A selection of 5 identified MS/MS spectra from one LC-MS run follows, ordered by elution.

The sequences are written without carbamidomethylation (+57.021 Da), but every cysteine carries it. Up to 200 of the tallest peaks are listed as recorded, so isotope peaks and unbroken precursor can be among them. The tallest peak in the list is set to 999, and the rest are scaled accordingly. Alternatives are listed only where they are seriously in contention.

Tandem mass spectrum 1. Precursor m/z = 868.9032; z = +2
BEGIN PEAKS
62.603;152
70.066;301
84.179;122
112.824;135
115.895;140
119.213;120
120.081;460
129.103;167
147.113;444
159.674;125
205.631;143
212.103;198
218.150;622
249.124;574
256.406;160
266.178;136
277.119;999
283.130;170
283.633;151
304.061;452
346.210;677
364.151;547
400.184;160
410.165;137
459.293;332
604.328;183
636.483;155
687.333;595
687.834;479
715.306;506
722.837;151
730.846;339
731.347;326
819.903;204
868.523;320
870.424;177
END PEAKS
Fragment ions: [(147.113, "y(1)"), (218.150, "y(2)"), (346.210, "y(3)"), (459.293, "y(4)"), (687.333, "y(12)++"), (730.846, "y(13)++"), (277.119, "b(2)"), (364.151, "b(3)"), (129.103, "y(1)-H2O"), (249.124, "a(2)"), (212.103, "internal PN"), (400.184, "internal SPNT"), (70.066, "P immonium"), (120.081, "F immonium"), (687.834, "y(12)++ M+1"), (731.347, "y(13)++ M+1")]
First choice: FESPNTQSEEEIQAK
Probability: 0.90
Modifications: none; Theoretical neutral mass: 1735.7901 Da; Bond coverage: 6 of 14

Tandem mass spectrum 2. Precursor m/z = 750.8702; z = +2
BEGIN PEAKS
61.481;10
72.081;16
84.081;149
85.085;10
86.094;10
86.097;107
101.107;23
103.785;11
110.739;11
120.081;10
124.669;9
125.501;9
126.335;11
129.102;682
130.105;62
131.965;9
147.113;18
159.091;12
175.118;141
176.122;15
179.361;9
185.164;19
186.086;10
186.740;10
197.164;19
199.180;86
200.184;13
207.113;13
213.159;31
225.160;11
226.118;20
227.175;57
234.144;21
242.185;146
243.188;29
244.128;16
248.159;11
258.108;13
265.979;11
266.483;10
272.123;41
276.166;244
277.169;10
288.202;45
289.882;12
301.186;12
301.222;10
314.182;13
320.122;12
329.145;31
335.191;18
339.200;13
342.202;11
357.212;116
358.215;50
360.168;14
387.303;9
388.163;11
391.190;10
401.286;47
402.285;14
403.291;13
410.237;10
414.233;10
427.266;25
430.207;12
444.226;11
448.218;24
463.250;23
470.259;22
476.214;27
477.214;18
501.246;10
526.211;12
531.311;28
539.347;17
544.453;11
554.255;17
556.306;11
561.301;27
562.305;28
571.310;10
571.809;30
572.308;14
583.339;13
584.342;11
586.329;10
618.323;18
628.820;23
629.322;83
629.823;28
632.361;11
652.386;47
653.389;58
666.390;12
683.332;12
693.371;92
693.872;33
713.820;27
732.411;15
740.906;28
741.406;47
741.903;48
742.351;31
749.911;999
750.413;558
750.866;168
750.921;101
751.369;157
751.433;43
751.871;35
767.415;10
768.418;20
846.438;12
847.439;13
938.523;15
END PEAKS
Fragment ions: [(175.118, "y(1)"), (276.166, "y(2)"), (391.190, "y(3)"), (554.255, "y(4)"), (314.182, "b(3)"), (427.266, "b(4)"), (556.306, "b(5)"), (226.118, "b(2)-NH3"), (410.237, "b(4)-NH3"), (101.107, "a(1)"), (742.351, "prec-NH3++"), (750.866, "prec++"), (72.081, "V immonium"), (84.081, "K-NH3 immonium"), (86.097, "L/I immonium"), (85.085, "K-NH3 immonium M+1"), (176.122, "y(1) M+1"), (277.169, "y(2) M+1"), (751.369, "prec++ M+1"), (751.871, "prec++ M+2")]
First choice: KNALEEYVYDTR
Probability: 0.99
Modifications: none; Theoretical neutral mass: 1499.7256 Da; Bond coverage: 7 of 11
Apparently also in the isolation window: IKDGFGLDNHLLR, 2+, precursor 749.41. Ions: b(2) 242.185, y(2) 288.202, b(3) 357.212, y(3) 401.286, b(4) 414.233, b(5) 561.301, b(6) 618.323, y(5) 652.386, y(6) 767.415, b(8) 846.438

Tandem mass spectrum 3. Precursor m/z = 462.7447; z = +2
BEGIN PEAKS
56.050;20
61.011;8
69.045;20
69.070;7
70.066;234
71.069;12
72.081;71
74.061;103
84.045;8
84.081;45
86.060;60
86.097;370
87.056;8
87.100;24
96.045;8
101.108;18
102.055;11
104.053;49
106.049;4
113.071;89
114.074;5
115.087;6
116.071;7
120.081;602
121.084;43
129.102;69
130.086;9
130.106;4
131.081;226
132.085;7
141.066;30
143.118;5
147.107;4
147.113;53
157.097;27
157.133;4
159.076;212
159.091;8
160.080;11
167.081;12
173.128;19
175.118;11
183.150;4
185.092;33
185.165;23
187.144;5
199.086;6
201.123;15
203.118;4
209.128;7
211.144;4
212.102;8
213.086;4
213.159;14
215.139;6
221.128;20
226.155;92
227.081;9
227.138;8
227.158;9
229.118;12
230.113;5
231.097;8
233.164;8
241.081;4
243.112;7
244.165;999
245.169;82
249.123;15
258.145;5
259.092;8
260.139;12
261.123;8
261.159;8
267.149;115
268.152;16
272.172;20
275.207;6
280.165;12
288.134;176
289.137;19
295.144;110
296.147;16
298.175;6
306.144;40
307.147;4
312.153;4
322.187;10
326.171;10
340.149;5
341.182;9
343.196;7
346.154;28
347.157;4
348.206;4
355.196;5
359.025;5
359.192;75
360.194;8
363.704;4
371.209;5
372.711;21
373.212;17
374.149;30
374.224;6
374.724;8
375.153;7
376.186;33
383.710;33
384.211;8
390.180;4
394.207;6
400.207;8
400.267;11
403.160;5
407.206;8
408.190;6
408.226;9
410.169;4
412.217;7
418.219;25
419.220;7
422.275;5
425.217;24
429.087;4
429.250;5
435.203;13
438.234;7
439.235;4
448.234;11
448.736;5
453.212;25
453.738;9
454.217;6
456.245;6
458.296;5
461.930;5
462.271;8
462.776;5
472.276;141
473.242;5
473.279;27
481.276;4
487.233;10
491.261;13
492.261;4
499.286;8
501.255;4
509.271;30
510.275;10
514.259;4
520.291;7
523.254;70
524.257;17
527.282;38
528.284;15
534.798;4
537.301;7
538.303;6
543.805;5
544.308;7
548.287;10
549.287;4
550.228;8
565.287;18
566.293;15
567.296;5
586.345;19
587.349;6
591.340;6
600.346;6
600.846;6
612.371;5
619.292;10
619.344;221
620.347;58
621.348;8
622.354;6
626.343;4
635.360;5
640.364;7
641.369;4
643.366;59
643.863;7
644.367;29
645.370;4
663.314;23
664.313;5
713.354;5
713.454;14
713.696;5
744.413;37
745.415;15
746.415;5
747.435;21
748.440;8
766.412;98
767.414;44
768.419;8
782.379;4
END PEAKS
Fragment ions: [(147.113, "y(1)"), (244.165, "y(2)"), (359.192, "y(3)"), (472.276, "y(4)"), (619.344, "y(5)"), (766.412, "y(6)"), (383.710, "y(6)++"), (159.076, "b(2)"), (306.144, "b(3)"), (453.212, "b(4)"), (129.102, "y(1)-H2O"), (130.086, "y(1)-NH3"), (226.155, "y(2)-H2O"), (227.138, "y(2)-NH3"), (341.182, "y(3)-H2O"), (141.066, "b(2)-H2O"), (288.134, "b(3)-H2O"), (435.203, "b(4)-H2O"), (548.287, "b(5)-H2O"), (663.314, "b(6)-H2O"), (131.081, "a(2)"), (425.217, "a(4)"), (453.738, "prec-H2O++"), (185.092, "internal DP-CO"), (213.086, "internal DP"), (221.128, "internal TF-CO"), (233.164, "internal FI-CO"), (249.123, "internal TF"), (261.159, "internal FI"), (267.149, "internal FF-CO"), (295.144, "internal FF"), (326.171, "internal IDP"), (376.186, "internal FID"), (408.226, "internal FFI"), (473.242, "internal FIDP"), (509.271, "internal TFFI"), (523.254, "internal FFID"), (70.066, "P immonium"), (74.061, "T immonium"), (84.081, "K-NH3 immonium"), (86.097, "L/I immonium"), (101.108, "K immonium"), (120.081, "F immonium"), (71.069, "P immonium M+1"), (87.100, "L/I immonium M+1"), (121.084, "F immonium M+1"), (130.106, "y(1)-H2O M+1"), (132.085, "a(2) M+1"), (160.080, "b(2) M+1"), (227.158, "y(2)-H2O M+1"), (245.169, "y(2) M+1"), (268.152, "internal FF-CO M+1"), (289.137, "b(3)-H2O M+1"), (296.147, "internal FF M+1"), (307.147, "b(3) M+1"), (360.194, "y(3) M+1"), (384.211, "y(6)++ M+1"), (454.217, "b(4) M+1"), (473.279, "y(4) M+1"), (510.275, "internal TFFI M+1"), (524.257, "internal FFID M+1"), (549.287, "b(5)-H2O M+1"), (620.347, "y(5) M+1"), (621.348, "y(5) M+2"), (622.354, "y(5) M+3"), (664.313, "b(6)-H2O M+1"), (767.414, "y(6) M+1"), (768.419, "y(6) M+2")]
First choice: GTFFIDPK
Probability: 0.99
Modifications: none; Theoretical neutral mass: 923.4753 Da; Bond coverage: 6 of 7
Apparently also in the isolation window: IDERPGLNMAPLDFKK, 4+, precursor 461.75. Ions: b(2) 229.118, y(2) 275.207, y(3) 422.275, b(4) 514.259, y(4) 537.301, y(6) 747.435

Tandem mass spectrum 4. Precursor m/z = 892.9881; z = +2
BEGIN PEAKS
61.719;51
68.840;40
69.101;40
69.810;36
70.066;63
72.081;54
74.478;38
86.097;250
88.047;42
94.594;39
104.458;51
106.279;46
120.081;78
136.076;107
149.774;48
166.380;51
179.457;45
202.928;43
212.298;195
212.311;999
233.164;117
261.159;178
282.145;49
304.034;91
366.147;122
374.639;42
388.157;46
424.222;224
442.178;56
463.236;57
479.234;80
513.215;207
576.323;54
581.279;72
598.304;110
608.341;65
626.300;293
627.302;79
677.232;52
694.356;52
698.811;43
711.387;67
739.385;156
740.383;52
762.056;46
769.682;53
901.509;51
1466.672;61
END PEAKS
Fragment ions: [(261.159, "b(2)"), (424.222, "b(3)"), (626.300, "b(5)"), (739.385, "b(6)"), (233.164, "a(2)"), (598.304, "a(5)"), (711.387, "a(6)"), (282.145, "internal PPS"), (366.147, "internal YMA"), (442.178, "internal FYM"), (479.234, "internal YMAL"), (513.215, "internal FYMA"), (70.066, "P immonium"), (72.081, "V immonium"), (86.097, "L/I immonium"), (120.081, "F immonium"), (136.076, "Y immonium"), (627.302, "b(5) M+1"), (740.383, "b(6) M+1")]
First choice: IFYMALPPSVFTTVAK
Probability: 0.90
Modifications: none; Theoretical neutral mass: 1783.9583 Da; Bond coverage: 4 of 15

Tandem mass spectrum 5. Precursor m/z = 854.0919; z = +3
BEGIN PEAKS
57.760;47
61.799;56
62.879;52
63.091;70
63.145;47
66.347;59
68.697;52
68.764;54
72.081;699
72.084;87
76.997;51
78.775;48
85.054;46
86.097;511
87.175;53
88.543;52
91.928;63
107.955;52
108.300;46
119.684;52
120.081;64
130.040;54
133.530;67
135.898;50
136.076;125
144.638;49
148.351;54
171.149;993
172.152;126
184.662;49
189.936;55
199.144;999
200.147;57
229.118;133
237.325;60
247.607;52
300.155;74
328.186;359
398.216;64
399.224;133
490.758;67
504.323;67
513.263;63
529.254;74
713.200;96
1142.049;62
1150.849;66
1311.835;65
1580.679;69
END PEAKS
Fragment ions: [(398.216, "y(3)"), (529.254, "y(4)"), (199.144, "b(2)"), (328.186, "b(3)"), (399.224, "b(4)"), (513.263, "b(5)"), (171.149, "a(2)"), (229.118, "internal VE"), (300.155, "internal VEA"), (72.081, "V immonium"), (86.097, "L/I immonium"), (136.076, "Y immonium"), (172.152, "a(2) M+1"), (200.147, "b(2) M+1")]
First choice: VVEANGEELDSLYSAIVEIMNHK
Probability: 0.90
Modifications: none; Theoretical neutral mass: 2559.2527 Da; Bond coverage: 6 of 22

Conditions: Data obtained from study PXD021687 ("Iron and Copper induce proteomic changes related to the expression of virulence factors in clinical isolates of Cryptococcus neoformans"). Sampled organism(s): Cryptococcus neoformans VNI. Recorded for this sample: strain: clinical isolate 2807 (VNI); material: cytoplasmic protein extract of yeast cells; medium: minimal medium. Protein digestion was performed with trypsin. Instrument for these spectra: Q Exactive HF.